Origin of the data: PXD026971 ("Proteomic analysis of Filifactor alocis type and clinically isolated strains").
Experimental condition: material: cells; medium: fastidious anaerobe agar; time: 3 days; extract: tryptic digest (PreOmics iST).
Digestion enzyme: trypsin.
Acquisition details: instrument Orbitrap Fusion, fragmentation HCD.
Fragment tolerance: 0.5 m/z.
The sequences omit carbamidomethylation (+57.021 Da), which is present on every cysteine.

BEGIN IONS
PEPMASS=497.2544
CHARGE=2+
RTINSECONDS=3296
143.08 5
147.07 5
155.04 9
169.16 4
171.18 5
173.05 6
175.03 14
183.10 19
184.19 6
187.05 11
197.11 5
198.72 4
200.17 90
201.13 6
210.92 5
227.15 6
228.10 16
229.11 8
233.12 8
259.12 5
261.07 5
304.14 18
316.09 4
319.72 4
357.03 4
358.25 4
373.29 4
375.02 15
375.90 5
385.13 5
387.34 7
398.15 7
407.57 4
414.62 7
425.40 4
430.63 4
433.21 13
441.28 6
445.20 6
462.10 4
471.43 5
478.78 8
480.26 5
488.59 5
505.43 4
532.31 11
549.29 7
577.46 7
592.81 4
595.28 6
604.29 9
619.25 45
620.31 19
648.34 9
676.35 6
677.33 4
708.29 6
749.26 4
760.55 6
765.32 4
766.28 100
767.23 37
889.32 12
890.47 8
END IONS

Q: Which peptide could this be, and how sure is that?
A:
1) NLFSVEER (near certain, 99%)

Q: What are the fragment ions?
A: y6+ 766.28; a2+ 200.17; y5+ 619.25; y6+ iso1 767.23; y5+ iso1 620.31; y2+ 304.14; b2+ 228.10; b3+ 375.02; y1+ 175.03; y3+ 433.21; y4+ 532.31; b4-NH3+ 445.20; b3+ iso1 375.90; b4+ 462.10; y6-NH3+ 749.26

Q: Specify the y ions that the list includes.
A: y1, y2, y3, y4, y5 and y6.

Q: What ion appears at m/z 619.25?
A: That's y5+ at m/z 619.25, in other words the last 5 residues (SVEER), charge 1+.